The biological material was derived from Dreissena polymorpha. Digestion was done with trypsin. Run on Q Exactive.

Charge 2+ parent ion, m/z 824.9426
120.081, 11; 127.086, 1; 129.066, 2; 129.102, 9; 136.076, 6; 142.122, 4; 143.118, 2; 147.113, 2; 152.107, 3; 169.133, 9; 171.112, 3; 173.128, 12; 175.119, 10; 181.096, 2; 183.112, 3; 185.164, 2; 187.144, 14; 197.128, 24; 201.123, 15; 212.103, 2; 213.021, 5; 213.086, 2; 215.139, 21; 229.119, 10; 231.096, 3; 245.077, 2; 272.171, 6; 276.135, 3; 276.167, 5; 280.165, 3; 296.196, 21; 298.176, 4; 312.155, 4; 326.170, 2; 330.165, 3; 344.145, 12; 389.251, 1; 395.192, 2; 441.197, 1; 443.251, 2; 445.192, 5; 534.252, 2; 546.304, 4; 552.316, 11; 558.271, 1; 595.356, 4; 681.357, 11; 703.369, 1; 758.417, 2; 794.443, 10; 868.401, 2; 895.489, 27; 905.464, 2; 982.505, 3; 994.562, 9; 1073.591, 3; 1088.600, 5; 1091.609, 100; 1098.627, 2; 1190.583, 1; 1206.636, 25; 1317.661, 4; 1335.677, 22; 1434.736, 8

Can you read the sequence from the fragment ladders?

The uncharged mass of the precursor at m/z 824.9426 (2+) is 1647.871 Da.

Series: y; read from: C-terminus; start: water plus a proton (19.018):
y1 175.119: +156.101 = R
y2 276.167: +101.048 = T
y3 389.251: +113.084 = L/I
y4 552.316: +163.065 = Y
y5 681.357: +129.041 = E
y6 794.443: +113.086 = L/I
y7 895.489: +101.046 = T
y8 994.562: +99.073 = V
y9 1091.609: +97.047 = P
y10 1206.636: +115.027 = D
y11 1335.677: +129.041 = E
y12 1434.736: +99.059 = V
Mass difference, last y ion to MH+: 214.14 = possibly L/I + T (order not shown)

b ions, from the N-terminus, starting at a proton (1.007):
b2 215.139: +214.132 = possibly L/I + T (order not shown)
b4 443.251: +228.112 = possibly D + L/I, or E + V, or M + P (order not shown)
b5 558.271: +115.020 = D

That gives (214.132 Da)VEDPVTLEYLTR; these steps do not settle the rest. Leu and Ile weigh the same, so both are written L.

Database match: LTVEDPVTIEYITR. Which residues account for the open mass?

- LT: calculated 214.132, observed 214.132
Its calculated mass is 1647.872 Da, and the precursor gives 1647.871.

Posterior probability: 99%
Ion assignments: y9 at 1091.609 | y7 at 895.489 | y10 at 1206.636 | b2-18 at 197.128 | y11 at 1335.677 | b2 at 215.139 | b3-18 at 296.196 | int TV at 201.123 | a2 at 187.144 | int VED at 344.145 | int TV-28 at 173.128 | y5 at 681.357 | y4 at 552.316 | int VE at 229.119 | y6 at 794.443 | y1 at 175.119 | y8 at 994.562 | y12 at 1434.736 | Y immonium at 136.076 | int TVED at 445.192 | y2 at 276.167 | int DPV at 312.155 | y11-18 at 1317.661 | int PVT at 298.176 | y9^2 at 546.304 | int TVE at 330.165 | int PVT-18 at 280.165 | int TV-18 at 183.112 | y9-18 at 1073.591 | int DP at 213.086 | b4 at 443.251 | int ED at 245.077 | int PVTIEY at 703.369 | b5 at 558.271 | y3 at 389.251 | int VEDP at 441.197